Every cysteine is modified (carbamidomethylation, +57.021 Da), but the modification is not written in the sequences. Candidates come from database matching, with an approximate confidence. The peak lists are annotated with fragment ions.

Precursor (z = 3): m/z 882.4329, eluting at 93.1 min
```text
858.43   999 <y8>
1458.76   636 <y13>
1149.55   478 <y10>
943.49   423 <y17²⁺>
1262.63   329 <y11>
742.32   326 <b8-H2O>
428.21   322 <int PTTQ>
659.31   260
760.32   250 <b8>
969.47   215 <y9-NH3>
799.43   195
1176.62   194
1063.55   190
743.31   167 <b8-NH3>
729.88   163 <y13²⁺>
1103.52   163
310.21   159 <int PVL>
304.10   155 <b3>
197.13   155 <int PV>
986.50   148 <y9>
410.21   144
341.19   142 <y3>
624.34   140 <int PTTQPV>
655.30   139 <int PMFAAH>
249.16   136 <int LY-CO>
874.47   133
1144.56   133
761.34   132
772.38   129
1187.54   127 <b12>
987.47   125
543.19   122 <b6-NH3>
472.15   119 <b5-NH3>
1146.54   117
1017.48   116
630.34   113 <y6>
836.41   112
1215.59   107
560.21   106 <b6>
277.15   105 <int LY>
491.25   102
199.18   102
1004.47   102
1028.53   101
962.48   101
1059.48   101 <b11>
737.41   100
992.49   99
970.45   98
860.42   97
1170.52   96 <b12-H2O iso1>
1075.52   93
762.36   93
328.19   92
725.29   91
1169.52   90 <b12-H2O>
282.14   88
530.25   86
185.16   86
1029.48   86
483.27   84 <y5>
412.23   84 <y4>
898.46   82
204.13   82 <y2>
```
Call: MGDANASIPTTQPVLYQPMFAAHGK
Estimated confidence: near certain, 99%
Other candidates: none found
Mods: none | Calculated monoisotopic mass: 2644.2778 Da | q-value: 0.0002 | Precursor neutral mass: 2644.277 Da | Stretches of unproven order: M1-D3, A4-A6, S7-I8, P9-T11, P13-V14, P18-M19, G24-K25

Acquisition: Protein digestion was performed with trypsin.